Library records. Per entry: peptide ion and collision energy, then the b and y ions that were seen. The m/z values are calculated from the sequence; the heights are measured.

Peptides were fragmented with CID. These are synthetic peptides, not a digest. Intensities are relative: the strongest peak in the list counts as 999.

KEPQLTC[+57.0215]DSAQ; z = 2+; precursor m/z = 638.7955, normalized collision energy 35
218.114 50 y2
258.145 90 b2
298.674 30 b5^2+
305.146 40 y3
355.198 20 b3
420.173 60 y4
483.256 230 b4
530.242 50 b9^2+
565.761 400 b10^2+
580.203 340 y5
596.340 739 b5
681.251 609 y6
697.388 390 b6
794.335 230 y7
857.419 140 b7
922.393 20 y8
972.445 110 b8
1019.446 579 y9
1059.478 200 b9
1130.515 999 b10
1148.489 60 y10

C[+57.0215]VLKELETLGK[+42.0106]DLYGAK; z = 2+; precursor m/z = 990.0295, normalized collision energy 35
373.190 90 b3
438.235 120 y4
447.240 30 y8^2+
487.255 30 b8^2+
501.285 100 b4
503.782 30 y9^2+
551.319 160 y5
554.306 20 y10^2+
572.308 50 b10^2+
618.827 20 y11^2+
630.328 90 b5
657.360 30 b11^2+
666.346 210 y6
675.369 10 y12^2+
714.874 50 b12^2+
743.412 150 b6
771.416 50 b13^2+
803.938 130 y14^2+
836.451 170 y7
860.480 320 y15^2+
872.455 310 b7
881.458 40 b15^2+
893.473 999 y8
916.977 120 b16^2+
973.502 440 b8
1006.557 260 y9
1086.586 390 b9
1107.604 609 y10
1143.608 130 b10
1236.647 430 y11
1313.713 80 b11
1349.731 450 y12
1428.740 190 b12
1478.774 420 y13
1541.824 50 b13
1606.869 70 y14
1704.888 100 b14
1719.953 20 y15
1761.909 20 b15
1832.946 50 b16

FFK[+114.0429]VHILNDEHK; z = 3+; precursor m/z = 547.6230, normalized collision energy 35
284.172 50 y2
295.144 80 b2
318.679 60 b4^2+
378.188 10 y6^2+
387.208 80 b5^2+
413.214 40 y3
434.730 60 y7^2+
443.750 80 b6^2+
500.292 90 b7^2+
503.259 170 y8^2+
528.241 210 y4
537.282 190 b3
614.827 100 b9^2+
636.350 30 b4
642.284 130 y5
673.862 999 y10^2+
679.349 100 b10^2+
747.397 220 y11^2+
747.878 250 b11^2+
755.368 180 y6
773.409 80 b5
868.452 70 y7
886.493 20 b6
1005.511 20 y8